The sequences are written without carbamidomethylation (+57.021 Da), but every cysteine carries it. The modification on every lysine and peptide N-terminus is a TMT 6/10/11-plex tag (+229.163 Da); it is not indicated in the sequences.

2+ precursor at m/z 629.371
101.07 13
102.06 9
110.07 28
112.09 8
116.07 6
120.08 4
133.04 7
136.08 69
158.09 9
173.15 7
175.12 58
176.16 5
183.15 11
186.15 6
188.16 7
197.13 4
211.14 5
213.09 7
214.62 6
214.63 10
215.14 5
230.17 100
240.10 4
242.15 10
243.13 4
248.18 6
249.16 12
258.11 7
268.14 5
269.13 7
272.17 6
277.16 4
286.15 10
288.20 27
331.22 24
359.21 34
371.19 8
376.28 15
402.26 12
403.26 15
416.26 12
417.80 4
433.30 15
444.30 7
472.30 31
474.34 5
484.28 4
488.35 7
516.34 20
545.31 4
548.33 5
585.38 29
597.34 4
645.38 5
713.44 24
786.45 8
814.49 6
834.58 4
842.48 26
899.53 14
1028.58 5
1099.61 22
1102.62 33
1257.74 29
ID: EILQEIQR (75%); or ELIQEIQR (25%)
Precursor neutral mass: 1256.727 Da
Marked peaks, taking the likeliest candidate:
imm(Q): 101.07
imm(E): 102.06
imm(R-NH3): 112.09
y1-NH3: 158.09
y1: 175.12
cleaved tag: 230.17
y2-NH3: 286.15
a1: 331.22
b1: 359.21
int(LQE): 371.19
y3: 416.26
a2: 444.30
b2: 472.30
int(ILQE): 484.28
y4: 545.31
b3: 585.38
b4: 713.44
y6: 786.45
a5: 814.49
b5: 842.48
y7: 899.53
prec: 1257.74

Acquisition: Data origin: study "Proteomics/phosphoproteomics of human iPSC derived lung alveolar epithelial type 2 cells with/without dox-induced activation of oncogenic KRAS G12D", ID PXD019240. The material is from Homo sapiens. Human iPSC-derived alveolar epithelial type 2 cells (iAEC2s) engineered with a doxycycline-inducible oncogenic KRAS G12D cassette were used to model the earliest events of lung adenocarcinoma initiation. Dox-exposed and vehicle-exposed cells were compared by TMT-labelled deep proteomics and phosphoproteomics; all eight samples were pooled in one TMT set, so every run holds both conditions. Conditions of this sample: strain: iPSC line with NKX2-1 GFP and SFTPC tdTomato reporters; material: iPSC-derived alveolar epithelial type 2 cells; genotype: doxycycline-inducible KRAS G12D in AAVS1; extract: whole proteome; tmt mix: doxycycline vs vehicle. Protease used: trypsin. Run on Q Exactive HF-X. Processing: isotope clusters collapsed and converted to charge 1; other peaks left as measured.